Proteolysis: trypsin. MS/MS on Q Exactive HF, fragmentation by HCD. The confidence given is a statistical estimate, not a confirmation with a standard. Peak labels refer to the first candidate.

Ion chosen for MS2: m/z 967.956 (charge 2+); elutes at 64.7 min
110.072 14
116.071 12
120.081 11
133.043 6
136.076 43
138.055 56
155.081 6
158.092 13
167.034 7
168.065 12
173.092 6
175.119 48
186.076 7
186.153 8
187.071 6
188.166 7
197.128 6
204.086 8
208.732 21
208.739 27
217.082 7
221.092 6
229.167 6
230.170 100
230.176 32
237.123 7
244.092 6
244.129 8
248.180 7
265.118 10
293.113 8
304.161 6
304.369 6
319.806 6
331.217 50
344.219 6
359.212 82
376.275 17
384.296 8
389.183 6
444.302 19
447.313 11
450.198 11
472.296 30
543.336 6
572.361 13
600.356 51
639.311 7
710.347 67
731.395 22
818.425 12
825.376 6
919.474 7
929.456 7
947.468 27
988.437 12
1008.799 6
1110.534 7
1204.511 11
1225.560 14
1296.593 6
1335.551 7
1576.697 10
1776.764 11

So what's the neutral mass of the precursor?
From (m/z − 1.00728) × 2 we get 1933.897 Da.

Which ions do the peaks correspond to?
y1 +R: 175.119
y2 +E: 304.161
y5 +ATY: 639.311
y6 +A: 710.347
y7 +D: 825.376
y8 +Y: 988.437
y10 +SE: 1204.511
y11 +M: 1335.551
y13 +IQ: 1576.697
b1 +(+229.16)-E: 359.212
b2 +I: 472.296
b3 +Q: 600.356
b4 +M: 731.395
b5 +S: 818.425
b6 +E: 947.468
b7 +Y: 1110.534
b8 +D: 1225.560
b9 +A: 1296.593
y1-NH3: 158.092
y3-NH3: 450.198
b6-H2O: 929.456
a1: 331.217
a2: 444.302
a3: 572.361
a6: 919.474
int. AT-H2O: 155.081
int. AT: 173.092
int. DA: 187.071
int. SE: 217.082
int. TY-CO: 237.123
int. AAT: 244.129
int. TY: 265.118
int. EY: 293.113
immonium Y: 136.076
tag ion: 230.170

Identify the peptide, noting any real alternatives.
(+229.16)-EIQMSEYDAATYER 0.99

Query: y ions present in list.
y1, y2, y5, y6, y7, y8, y10, y11 and y13.

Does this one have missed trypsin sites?
Count: 0.

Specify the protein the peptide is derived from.
von Willebrand factor A domain-containing protein 8 (VWA8, A3KMH1), residues 1629 to 1642.